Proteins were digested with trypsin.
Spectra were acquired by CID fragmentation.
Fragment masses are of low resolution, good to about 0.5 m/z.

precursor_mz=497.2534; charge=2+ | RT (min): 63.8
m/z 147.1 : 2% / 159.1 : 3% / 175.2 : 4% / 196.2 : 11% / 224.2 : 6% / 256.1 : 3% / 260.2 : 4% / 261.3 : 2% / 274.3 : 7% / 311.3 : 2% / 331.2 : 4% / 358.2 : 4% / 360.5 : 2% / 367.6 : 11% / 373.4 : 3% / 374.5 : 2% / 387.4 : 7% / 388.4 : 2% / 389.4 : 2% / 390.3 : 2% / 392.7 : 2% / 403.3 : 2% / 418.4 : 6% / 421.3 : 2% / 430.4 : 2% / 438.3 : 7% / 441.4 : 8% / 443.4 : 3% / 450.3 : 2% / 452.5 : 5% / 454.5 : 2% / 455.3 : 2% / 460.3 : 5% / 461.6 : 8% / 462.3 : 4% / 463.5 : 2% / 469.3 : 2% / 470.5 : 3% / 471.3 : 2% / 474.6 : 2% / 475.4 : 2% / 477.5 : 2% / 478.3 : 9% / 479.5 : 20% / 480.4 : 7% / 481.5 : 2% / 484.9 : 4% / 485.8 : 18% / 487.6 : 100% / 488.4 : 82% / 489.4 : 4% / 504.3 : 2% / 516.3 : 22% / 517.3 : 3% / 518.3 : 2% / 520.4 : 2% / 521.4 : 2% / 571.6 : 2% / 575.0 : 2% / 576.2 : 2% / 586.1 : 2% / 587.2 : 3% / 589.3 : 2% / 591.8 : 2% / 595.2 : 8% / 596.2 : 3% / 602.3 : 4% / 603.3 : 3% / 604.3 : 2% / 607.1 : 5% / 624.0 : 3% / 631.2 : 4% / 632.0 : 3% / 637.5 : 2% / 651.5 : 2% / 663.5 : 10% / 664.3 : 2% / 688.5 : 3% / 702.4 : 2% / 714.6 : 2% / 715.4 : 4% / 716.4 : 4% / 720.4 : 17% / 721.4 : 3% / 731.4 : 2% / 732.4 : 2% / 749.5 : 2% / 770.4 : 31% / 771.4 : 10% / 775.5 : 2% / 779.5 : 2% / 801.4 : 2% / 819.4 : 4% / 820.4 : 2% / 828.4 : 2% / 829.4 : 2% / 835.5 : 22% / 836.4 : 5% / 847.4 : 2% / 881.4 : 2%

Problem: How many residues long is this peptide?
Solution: Its length is 9 residues.

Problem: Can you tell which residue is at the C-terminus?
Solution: Arginine, R.

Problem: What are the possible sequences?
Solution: {"ASDGFEIVR": "confident"}

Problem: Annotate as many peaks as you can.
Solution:
mz,ion
159.1,b2
175.2,y1
256.1,b3-H2O
331.2,b4
387.4,y3
388.4,y3 13C
460.3,b5-H2O
478.3,b5
488.4,p-H2O 2+
516.3,y4
517.3,y4 13C
589.3,b6-H2O
663.5,y5
664.3,y5 13C
720.4,y6 or b7
819.4,b8
820.4,b8 13C
835.5,y7
836.4,y7 13C